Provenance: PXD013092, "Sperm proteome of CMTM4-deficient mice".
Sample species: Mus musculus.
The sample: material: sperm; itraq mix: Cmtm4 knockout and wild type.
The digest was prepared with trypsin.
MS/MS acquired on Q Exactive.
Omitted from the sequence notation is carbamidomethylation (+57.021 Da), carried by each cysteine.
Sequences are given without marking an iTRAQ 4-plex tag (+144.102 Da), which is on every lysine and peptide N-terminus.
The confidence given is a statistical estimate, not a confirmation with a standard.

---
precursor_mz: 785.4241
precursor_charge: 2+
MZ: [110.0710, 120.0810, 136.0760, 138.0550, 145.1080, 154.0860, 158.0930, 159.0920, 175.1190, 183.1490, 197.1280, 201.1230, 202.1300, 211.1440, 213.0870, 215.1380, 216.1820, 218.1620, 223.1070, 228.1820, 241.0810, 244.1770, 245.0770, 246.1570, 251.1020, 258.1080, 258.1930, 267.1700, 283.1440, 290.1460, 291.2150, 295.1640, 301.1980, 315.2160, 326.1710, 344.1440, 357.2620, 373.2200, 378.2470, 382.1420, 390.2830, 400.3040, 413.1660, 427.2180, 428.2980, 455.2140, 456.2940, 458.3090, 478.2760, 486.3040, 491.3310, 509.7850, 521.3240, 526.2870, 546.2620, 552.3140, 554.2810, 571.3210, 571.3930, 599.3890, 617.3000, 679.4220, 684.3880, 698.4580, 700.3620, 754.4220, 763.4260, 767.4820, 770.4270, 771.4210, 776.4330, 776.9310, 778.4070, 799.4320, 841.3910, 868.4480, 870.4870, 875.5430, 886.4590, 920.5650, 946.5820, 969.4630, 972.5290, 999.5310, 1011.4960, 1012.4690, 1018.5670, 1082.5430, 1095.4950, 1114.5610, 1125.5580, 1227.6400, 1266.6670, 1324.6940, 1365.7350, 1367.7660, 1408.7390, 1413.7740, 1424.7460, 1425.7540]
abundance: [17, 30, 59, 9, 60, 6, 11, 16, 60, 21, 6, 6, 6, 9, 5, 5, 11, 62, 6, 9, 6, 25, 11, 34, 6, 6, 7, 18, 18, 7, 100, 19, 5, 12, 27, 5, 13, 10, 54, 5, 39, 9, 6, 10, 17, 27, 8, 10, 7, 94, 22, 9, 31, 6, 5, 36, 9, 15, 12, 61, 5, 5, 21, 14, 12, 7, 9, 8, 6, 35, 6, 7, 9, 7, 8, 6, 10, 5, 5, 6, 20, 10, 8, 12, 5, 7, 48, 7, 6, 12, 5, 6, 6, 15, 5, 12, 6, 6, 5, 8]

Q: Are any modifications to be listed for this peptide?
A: Modifications to report: none.

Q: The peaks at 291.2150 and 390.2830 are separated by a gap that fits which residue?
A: The distance between the peaks is 99.0680, which fits the residue mass of valine (V), 99.0684.

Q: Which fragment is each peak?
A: 136.0760 is Imm-Y | 145.1080 is whole tag | 218.1620 is a1 | 246.1570 is b1 | 291.2150 is y1 | 315.2160 is a2 | 326.1710 is internal PLD | 344.1440 is internal DEV | 382.1420 is internal SYM | 390.2830 is y2 | 428.2980 is a3 | 455.2140 is internal PLDE | 456.2940 is b3 | 521.3240 is y3 | 554.2810 is internal PLDEV | 571.3210 is b4 | 684.3880 is y4 | 700.3620 is b5 | 771.4210 is y5 | 799.4320 is b6 | 868.4480 is b7-H2O | 870.4870 is y6 | 886.4590 is b7 | 999.5310 is y7 | 1114.5610 is y8 | 1227.6400 is y9 | 1324.6940 is y10

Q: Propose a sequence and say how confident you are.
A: TPLDEVSYMVK (prob. 0.99)